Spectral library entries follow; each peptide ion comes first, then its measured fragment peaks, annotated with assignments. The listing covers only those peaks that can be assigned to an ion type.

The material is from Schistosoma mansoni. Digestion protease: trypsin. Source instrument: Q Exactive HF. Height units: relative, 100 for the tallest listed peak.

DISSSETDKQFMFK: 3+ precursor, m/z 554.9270
120.080 18 imm(F)
129.102 16 y1-H2O
130.086 8 y1-NH3
147.076 6 internal-SS-CO
147.112 10 y1
175.071 2 internal-SS
199.071 2 internal-SE-H2O
201.123 100 a2
217.082 4 internal-SE
229.118 7 b2
294.181 12 y2
425.221 5 y3
572.290 6 y4
828.443 8 y6
943.469 4 y7
1044.516 15 y8
1173.561 3 y9
How sure: 99%

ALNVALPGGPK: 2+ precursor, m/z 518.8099
129.102 14 y1-H2O
147.113 12 y1
157.133 31 a2
185.128 19 b2
228.134 12 y5^2+
244.165 9 y2
299.171 18 b3
455.260 100 y5
568.346 32 y6
639.381 89 y7
738.452 30 y8
852.496 33 y9
How sure: 99%

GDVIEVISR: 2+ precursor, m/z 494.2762
72.081 71 imm(V)
86.097 71 imm(L/I)
173.055 4 b2
175.119 11 y1
185.164 7 internal-VI-CO
213.159 3 internal-VI
244.129 4 a3
262.151 6 y2
272.123 20 b3
342.202 3 internal-VIE
358.207 4 y3-NH3
375.234 12 y3
474.303 32 y4
585.334 8 y5-H2O
603.344 100 y5
716.429 60 y6
815.501 2 y7
How sure: 99%

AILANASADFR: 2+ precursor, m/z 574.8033
86.097 100 imm(L/I)
87.055 4 imm(N)
120.081 11 imm(F)
157.133 51 a2
175.118 11 y1
185.128 36 b2
298.212 7 b3
322.187 54 y2
595.284 19 y5
666.319 16 y6
780.362 32 y7
834.374 8 y8-NH3
851.396 60 y8
964.489 39 y9
How sure: 99%